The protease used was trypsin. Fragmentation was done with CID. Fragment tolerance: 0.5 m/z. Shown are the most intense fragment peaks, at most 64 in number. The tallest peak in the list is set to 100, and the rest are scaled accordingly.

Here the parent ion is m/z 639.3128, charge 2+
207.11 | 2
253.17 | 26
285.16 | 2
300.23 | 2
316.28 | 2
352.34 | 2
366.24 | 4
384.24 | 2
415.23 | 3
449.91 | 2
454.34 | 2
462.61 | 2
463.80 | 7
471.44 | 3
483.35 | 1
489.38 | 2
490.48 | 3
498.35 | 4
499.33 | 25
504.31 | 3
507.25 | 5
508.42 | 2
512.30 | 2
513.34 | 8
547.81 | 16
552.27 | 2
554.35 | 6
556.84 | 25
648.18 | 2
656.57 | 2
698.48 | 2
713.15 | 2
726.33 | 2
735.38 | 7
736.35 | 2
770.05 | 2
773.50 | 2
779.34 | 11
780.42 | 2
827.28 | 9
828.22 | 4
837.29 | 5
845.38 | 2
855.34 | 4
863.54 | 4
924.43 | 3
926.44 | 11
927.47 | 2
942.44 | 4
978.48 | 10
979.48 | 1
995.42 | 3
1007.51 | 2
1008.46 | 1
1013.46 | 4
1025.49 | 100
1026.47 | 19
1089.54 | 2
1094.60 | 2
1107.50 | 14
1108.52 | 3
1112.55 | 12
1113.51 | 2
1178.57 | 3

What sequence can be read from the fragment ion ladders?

Converting the precursor at m/z 639.3128 (2+) to neutral mass gives 1276.611 Da.

The y ladder begins at 19.018 (water plus a proton) and is read from the C-terminus:
y2 253.17: +234.15 = tentatively A + Y, or F + S, or H + P, or M(+15.99) + S, order unknown
y4 499.33: +246.16 = tentatively D + M, or F + V, or M(+15.99) + V, order unknown
y6 735.38: +236.05 = tentatively H + V, order unknown
y7 863.54: +128.16 = K/Q
y8 978.48: +114.94 = D
y9 1107.50: +129.02 = E
y10 1178.57: +71.07 = A
Gap between the last y ion and the whole peptide (MH+): 99.05 = V

b series from the N-terminal end, starting value H+ (1.007):
b ion 415.23: +414.22 = a gap (residues unknown)
b ion 779.34: +364.11 = a gap (residues unknown)
b ion 926.44: +147.10 = F
b ion 1025.49: +99.05 = V
b ion 1112.55: +87.06 = S
From the last b ion to the whole peptide (MH+, less water): 147.06 = F

Putting the steps together: VAED(K/Q)(236.05 Da)FVSF. This is not a full sequence.

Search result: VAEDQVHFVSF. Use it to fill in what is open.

VH accounts for the 236.05 gap (calc. 236.127).
Total: 1276.609 Da calculated, 1276.611 Da from the precursor.

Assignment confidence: firm
Ions assigned: 1025.49: b9; 253.17: y2; 499.33: y4; 556.84: b10^2+; 1026.47: b9 iso1; 547.81: b10-18^2+; 1107.50: y9; 1112.55: b10; 926.44: b8; 779.34: b7; 978.48: y8; 735.38: y6; 554.35: y9^2+; 863.54: y7; 415.23: b4; 1108.52: y9 iso1; 1178.57: y10; 1113.51: b10 iso1; 1094.60: b10-18; 927.47: b8 iso1; 780.42: b7 iso1; 1007.51: b9-18; 736.35: y6 iso1; 979.48: y8 iso1